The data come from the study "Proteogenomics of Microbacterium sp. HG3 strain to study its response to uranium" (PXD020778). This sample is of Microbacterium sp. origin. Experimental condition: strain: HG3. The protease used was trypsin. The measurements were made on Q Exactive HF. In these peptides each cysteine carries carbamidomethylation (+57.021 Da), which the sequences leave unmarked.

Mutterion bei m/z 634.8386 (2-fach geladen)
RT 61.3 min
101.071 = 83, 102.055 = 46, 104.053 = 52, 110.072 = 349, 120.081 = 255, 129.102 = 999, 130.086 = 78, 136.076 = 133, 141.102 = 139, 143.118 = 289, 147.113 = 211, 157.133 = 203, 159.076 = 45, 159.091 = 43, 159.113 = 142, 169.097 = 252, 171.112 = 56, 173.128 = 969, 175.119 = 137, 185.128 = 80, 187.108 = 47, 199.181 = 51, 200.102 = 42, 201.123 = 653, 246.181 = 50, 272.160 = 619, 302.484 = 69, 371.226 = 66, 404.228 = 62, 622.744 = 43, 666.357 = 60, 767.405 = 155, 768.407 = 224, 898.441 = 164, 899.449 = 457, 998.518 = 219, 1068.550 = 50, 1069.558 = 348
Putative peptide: SIAVMTYVTQR [confident]
Modifications: none; Chemical formula: C55H93N15O17S; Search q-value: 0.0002; Neutral mass: 1267.663 Da
Fragment ions:
175.119 y1
404.228 y3
666.357 y5
767.405 y6
898.441 y7
1068.550 y9
201.123 b2
272.160 b3
371.226 b4
173.128 a2
101.071 immonium Q
104.053 immonium M
136.076 immonium Y